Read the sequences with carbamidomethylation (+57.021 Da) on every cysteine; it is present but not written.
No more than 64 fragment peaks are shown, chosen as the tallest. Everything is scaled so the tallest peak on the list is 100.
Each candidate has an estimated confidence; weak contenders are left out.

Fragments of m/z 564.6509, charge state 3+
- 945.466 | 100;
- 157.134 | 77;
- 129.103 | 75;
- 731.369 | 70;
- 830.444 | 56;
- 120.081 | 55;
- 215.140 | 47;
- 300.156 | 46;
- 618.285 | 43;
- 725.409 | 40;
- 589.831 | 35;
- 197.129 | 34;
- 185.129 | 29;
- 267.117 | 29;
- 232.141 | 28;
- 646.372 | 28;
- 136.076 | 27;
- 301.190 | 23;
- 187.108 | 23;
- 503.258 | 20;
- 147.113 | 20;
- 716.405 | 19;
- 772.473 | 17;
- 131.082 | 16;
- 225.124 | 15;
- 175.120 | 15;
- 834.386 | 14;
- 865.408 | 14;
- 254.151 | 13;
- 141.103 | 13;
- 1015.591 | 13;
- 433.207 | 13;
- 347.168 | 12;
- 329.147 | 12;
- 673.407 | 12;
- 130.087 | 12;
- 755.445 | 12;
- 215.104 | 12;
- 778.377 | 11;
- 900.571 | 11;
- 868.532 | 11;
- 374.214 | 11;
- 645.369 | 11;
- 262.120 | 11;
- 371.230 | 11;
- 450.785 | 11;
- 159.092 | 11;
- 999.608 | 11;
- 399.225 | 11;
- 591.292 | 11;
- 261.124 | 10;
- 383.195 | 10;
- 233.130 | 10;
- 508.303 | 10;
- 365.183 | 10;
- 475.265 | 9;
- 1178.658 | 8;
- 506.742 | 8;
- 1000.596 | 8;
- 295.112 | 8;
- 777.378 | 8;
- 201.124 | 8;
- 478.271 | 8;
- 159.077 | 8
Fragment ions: y1-H2O (129.103), y1-NH3 (130.087), imm(Y) (136.076), y1 (147.113), a2 (215.140), b2-H2O (225.124), b3 (300.156), y3-H2O (371.230), b4-H2O (383.195), y7²⁺ (450.785), y8²⁺ (508.303), y9²⁺ (589.831), y10²⁺ (646.372), y5 (673.407), y12-H2O²⁺ (716.405), y12²⁺ (725.409), y6-NH3 (755.445), y6 (772.473), y7 (900.571), y8 (1015.591), y9 (1178.658)
Best candidate: ELGTLYDKVQRIEK
P(correct): 99%
Error: +3.2 ppm
Share of listed intensity explained: 34%
Cleavages seen: 9 of 13
Source protein: Glycine--tRNA ligase beta subunit (glyS, H9UCQ5)
Protein positions: 348-361
Organism: Fervidobacterium pennivorans
Measured neutral mass: 1690.931 Da
Likely co-fragmented peptide: AIDVIDEAGAR [z=2] - y1 (175.120), b2 (185.129), y4 (374.214), b4 (399.225), y5 (503.258), y6 (618.285), y7 (731.369), y8 (830.444), y9 (945.466)

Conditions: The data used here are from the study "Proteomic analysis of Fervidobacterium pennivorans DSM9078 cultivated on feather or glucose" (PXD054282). The specimen is from Fervidobacterium pennivorans DSM 9078. Conditions of this sample: strain: DSM 9078; genome: CP003260. The peptides result from digestion with trypsin. Spectrometer: Orbitrap Exploris 480.